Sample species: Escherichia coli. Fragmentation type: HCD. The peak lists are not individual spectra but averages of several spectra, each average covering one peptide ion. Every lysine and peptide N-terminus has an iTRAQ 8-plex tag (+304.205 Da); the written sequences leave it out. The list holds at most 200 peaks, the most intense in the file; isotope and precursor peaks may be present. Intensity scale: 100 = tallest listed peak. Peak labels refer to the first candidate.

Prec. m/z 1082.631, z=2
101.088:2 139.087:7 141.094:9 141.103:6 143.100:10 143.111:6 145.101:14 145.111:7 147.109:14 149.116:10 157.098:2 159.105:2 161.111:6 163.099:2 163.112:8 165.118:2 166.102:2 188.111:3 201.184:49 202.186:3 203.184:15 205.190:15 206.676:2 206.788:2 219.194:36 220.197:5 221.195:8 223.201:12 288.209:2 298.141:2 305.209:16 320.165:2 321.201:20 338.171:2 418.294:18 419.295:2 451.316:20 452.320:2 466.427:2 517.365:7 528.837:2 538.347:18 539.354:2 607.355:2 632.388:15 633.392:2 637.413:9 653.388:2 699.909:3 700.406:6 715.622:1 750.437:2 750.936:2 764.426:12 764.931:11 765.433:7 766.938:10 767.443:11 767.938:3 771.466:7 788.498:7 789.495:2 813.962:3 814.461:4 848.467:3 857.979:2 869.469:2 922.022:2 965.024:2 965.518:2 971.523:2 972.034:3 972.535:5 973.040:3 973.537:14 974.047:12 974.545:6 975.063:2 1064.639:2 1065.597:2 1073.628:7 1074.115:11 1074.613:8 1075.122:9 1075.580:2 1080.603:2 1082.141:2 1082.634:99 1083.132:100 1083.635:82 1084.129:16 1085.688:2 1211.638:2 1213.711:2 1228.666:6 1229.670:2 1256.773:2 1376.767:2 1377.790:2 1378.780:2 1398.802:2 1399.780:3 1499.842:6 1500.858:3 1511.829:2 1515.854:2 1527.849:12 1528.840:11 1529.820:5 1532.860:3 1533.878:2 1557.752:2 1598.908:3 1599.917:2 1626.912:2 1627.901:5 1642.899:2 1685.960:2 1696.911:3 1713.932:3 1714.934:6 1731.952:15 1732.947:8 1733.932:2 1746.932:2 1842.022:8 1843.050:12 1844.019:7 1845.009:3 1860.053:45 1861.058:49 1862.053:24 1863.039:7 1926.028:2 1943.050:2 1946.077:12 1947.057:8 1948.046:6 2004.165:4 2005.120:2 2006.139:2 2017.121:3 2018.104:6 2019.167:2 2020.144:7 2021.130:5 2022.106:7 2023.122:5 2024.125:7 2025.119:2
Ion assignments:
mz,ion
451.316,y1
538.347,y2
637.413,y3
1376.767,y10
1532.860,y11
766.938,y11++
1746.932,y13
418.294,b1
517.365,b2
632.388,b3
788.498,b4
1085.688,b7
1213.711,b8
607.355,b8++
1398.802,b10
699.909,b10++
1527.849,b11
764.426,b11++
1626.912,b12
813.962,b12++
1713.932,b13
1515.854,y11-NH3
771.466,b4-NH3
1696.911,b13-NH3
848.467,b13-H2O++
1499.842,a11
1598.908,a12
1685.960,a13
1073.628,p-H2O++
1074.115,p-NH3++
1082.634,p++
305.209,cleaved tag
419.295,b1 isotope
452.320,y1 isotope
539.354,y2 isotope
633.392,b3 isotope
764.931,b11++ isotope
765.433,b11++ 2nd isotope
767.443,y11++ isotope
767.938,y11++ 2nd isotope
789.495,b4 isotope
814.461,b12++ isotope
1074.613,p-NH3++ isotope
1075.122,p-NH3++ 2nd isotope
1083.132,p++ isotope
1083.635,p++ 2nd isotope
1084.129,p++ 3rd isotope
1377.790,y10 isotope
1378.780,y10 2nd isotope
1500.858,a11 isotope
1528.840,b11 isotope
1529.820,b11 2nd isotope
1533.878,y11 isotope
1599.917,a12 isotope
1714.934,b13 isotope
Interpretation: LVDRPTVQANEVSK, probability 99%
Modifications: only the fixed ones
Chemical formula: C80[13C]14H162N26[15N]2O29
Explained intensity: 48%
Protein match: G/U mismatch-specific DNA glycosylase (mug, P0A9H1)
Position in protein: 69-82
Protein's organism: Escherichia coli
Residues the ladder does not order: P5-V7, A9-N10